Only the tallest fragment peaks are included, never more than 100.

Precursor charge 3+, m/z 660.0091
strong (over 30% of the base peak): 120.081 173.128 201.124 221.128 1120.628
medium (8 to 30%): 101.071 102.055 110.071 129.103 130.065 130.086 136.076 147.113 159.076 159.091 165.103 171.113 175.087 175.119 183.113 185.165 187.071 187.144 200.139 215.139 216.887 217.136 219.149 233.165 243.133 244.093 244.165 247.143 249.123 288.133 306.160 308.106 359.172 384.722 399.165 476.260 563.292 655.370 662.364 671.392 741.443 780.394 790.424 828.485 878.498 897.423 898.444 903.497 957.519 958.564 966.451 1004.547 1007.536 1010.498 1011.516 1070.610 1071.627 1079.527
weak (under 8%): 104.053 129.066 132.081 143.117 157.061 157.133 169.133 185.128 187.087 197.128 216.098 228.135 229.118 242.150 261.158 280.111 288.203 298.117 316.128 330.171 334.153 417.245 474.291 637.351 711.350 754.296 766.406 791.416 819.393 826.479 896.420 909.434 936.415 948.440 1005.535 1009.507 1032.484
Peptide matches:
1. IAKPFNPMLGETFELDR (0.99)
Molecular formula: C90H140N22O26S
Precursor mass error: +1.3 ppm
Bonds covered: 9 of 16
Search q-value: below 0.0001
Source protein: Oxysterol-binding protein 2 (OSBP2, Q969R2)
Organism: Homo sapiens
Precursor neutral mass: 1977.005 Da
Residues the ladder does not order: I1-A2, K3-F5, T12-D16
Matched peaks: 175.119 = y(1), 780.394 = y(6), 909.434 = y(7), 966.451 = y(8), 1079.527 = y(9), 711.350 = y(12)²⁺, 185.128 = b(2), 671.392 = b(6), 384.722 = b(7)²⁺, 948.440 = y(8)-H2O, 197.128 = b(4)-NH3²⁺, 157.133 = a(2), 102.055 = imm(E), 104.053 = imm(M), 120.081 = imm(F)
Likely interfering peptide: TVLELQYVLDK, charge 2, m/z 660.87; its peaks: 147.113 = y(1), 201.124 = b(2), 474.291 = y(4), 637.351 = y(5), 878.498 = y(7), 1007.536 = y(8), 1120.628 = y(9)

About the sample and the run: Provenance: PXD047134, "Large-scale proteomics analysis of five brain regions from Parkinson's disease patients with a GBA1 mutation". The sample is from Homo sapiens. Sample details: material: brain tissue; clinical group: idiopathic Parkinson's disease. Proteins were subjected to digestion with trypsin. Fragment spectra were generated by HCD and measured on Q Exactive HF.